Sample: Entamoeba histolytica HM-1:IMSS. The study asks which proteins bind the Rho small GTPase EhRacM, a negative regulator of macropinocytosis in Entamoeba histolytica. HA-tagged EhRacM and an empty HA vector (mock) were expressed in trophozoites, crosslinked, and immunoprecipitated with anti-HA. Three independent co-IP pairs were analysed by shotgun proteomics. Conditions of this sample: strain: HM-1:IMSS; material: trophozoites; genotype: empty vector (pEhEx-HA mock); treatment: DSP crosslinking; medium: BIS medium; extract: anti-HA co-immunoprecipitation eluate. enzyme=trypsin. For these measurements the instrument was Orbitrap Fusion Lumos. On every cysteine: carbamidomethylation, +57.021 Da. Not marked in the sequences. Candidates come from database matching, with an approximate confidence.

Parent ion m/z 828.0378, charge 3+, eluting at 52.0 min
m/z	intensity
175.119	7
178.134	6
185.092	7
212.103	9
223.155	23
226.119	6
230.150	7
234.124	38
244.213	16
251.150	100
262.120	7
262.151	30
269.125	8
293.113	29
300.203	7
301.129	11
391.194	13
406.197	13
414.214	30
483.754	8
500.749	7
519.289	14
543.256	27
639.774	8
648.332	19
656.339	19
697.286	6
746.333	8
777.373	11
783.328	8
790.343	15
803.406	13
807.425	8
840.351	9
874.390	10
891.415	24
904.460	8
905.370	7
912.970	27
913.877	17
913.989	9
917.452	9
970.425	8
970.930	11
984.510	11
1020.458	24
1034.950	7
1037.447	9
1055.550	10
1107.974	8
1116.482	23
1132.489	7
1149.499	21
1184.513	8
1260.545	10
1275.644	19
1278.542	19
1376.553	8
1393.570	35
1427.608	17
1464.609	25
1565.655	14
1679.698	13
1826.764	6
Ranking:
#1 IHYEIFNTADEEENEEKESR | near certain, 99%
Precursor mass error: -0.7 ppm
Intensity explained: 76%
Cleavages seen: 19 of 19
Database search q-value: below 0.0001
Source protein: Coatomer subunit beta (EHI_088220, A0A8U0WPB4)
Annotation:
175.119 y1
223.155 a2
234.124 internal FN-CO
251.150 b2
262.120 internal FN
262.151 y2
293.113 internal YE
301.129 internal HY
391.194 y3
406.197 internal YEI
414.214 b3
500.749 b8-H2O 2+
519.289 y4
543.256 b4
639.774 y10 2+
648.332 y5
656.339 b5
697.286 y11 2+
777.373 y6
783.328 y13 2+
790.343 y19 3+
803.406 b6
840.351 y14 2+
874.390 y7-NH3
891.415 y7
905.370 y15-NH3 2+
917.452 b7
970.425 y16 2+
970.930 y16 2+ isotope
1020.458 y8
1034.950 y17 2+
1037.447 b17-H2O 2+
1107.974 y18-NH3 2+
1116.482 y18 2+
1149.499 y9
1278.542 y10
1376.553 y11-NH3
1393.570 y11
1464.609 y12
1565.655 y13
1679.698 y14
1826.764 y15